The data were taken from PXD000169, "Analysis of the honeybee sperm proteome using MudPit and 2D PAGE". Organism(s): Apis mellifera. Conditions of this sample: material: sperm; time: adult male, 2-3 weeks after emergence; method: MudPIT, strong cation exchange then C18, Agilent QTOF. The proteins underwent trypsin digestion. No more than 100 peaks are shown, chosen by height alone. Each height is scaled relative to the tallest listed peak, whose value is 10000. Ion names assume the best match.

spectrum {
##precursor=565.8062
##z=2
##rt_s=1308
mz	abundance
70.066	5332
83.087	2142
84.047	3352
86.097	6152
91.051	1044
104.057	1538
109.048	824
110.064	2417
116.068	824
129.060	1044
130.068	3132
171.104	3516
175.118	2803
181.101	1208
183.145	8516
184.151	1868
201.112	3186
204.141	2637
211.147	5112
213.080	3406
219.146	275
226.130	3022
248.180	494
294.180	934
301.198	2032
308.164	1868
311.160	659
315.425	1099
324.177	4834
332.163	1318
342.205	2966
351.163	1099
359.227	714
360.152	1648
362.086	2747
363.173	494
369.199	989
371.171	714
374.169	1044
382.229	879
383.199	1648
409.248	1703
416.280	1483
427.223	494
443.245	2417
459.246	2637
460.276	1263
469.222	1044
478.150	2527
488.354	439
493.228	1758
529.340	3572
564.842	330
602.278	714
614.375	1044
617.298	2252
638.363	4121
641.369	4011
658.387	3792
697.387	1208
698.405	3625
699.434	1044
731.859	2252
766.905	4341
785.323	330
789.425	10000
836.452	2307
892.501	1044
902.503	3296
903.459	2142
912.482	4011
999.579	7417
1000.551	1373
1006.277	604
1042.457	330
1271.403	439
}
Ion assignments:
* 70.066 = imm. P
* 84.047 = imm. E-H2O
* 86.097 = imm. L/I
* 175.118 = y1+
* 201.112 = a2+
* 324.177 = b3-H2O+
* 374.169 = int. LME
* 443.245 = y7-NH3++
* 529.340 = y4+
* 602.278 = b5+
* 641.369 = y5-NH3+
* 658.387 = y5+
* 697.387 = int. PLMEII
* 789.425 = y6+
* 902.503 = y7+
* 999.579 = y8+
What it could be:
- MPLMEIIQR (high)
Mods: none
Formula: C49H87N13O13S2
Precursor error: -0.8 ppm
Cleavages seen: 6 of 8
Precursor neutral mass: 1129.598 Da
Stretches of unproven order: I6-Q8